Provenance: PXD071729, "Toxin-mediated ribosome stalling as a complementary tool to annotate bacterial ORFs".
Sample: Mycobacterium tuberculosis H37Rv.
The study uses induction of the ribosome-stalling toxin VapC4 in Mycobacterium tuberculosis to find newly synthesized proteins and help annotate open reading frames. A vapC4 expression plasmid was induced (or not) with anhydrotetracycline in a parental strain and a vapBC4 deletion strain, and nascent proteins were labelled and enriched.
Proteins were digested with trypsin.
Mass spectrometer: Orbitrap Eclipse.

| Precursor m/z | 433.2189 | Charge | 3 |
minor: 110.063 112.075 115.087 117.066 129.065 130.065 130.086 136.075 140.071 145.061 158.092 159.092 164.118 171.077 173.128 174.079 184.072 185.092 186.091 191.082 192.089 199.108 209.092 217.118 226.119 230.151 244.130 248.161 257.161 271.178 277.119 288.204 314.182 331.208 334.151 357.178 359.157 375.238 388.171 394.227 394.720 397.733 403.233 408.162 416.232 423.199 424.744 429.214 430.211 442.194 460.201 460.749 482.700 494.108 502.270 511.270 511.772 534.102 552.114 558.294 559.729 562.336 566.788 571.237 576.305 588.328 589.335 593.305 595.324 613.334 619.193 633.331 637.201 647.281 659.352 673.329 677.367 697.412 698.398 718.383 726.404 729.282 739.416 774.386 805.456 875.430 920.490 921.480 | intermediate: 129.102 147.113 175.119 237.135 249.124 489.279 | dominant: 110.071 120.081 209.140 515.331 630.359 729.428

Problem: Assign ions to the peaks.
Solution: F immonium 120.081, y(1)-H2O 129.102, y(1)-NH3 130.086, y(1) 147.113, W immonium 159.092, y(2)-H2O 230.151, y(2) 248.161, a(2) 249.124, b(2) 277.119, internal-DKD 359.157, y(6)-H2O 2+ 394.227, y(6)-NH3 2+ 394.720, y(6) 2+ 403.233, y(3)-H2O 416.232, internal-DKW 430.211, y(7) 2+ 460.749, y(8)-H2O 2+ 502.270, y(8) 2+ 511.270, y(8) 2+ isotope 511.772, y(4) 562.336, y(9)-H2O 2+ 566.788, y(5)-H2O 659.352, y(5) 677.367, y(6) 805.456, y(7) 920.490

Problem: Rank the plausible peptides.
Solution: FETDKDKWTK [firm, 99%]
Probably co-isolated: HVDALGVR, charge 2, m/z 433.75; its peaks: y(1) 175.119, b(2) 237.135, y(3) 331.208, b(4) 423.199, y(5) 515.331, b(6) 593.305, y(6) 630.359, y(7) 729.428